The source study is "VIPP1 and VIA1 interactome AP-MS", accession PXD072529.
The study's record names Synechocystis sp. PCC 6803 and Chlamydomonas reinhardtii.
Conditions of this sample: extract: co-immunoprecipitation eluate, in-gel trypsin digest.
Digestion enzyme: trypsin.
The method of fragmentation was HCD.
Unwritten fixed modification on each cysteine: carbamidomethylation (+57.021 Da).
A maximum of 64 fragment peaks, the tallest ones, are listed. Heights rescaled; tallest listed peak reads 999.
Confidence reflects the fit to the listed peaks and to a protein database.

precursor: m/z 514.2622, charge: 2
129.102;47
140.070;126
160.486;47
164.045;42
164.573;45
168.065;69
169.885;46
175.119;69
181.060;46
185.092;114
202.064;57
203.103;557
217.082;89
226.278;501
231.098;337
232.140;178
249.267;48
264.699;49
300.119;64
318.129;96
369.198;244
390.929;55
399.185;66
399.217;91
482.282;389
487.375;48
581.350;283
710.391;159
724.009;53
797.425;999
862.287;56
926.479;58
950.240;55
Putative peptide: TESEVIHGR (confident, 99%)
Formula: C42H70N14O16
Calculated monoisotopic mass: 1026.5094 Da
Error: +0.4 ppm
Matched intensity: 69%
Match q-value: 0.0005
Neutral mass: 1026.510 Da
Residues whose order the peaks leave open: T1-E2
Fragment matches:
- 797.425: y7
- 203.103: a2
- 482.282: y4
- 231.098: b2
- 581.350: y5
- 369.198: y3
- 232.140: y2
- 710.391: y6
- 318.129: b3
- 399.217: y7^2
- 217.082: int(ES)
- 175.119: y1
- 300.119: b3-H2O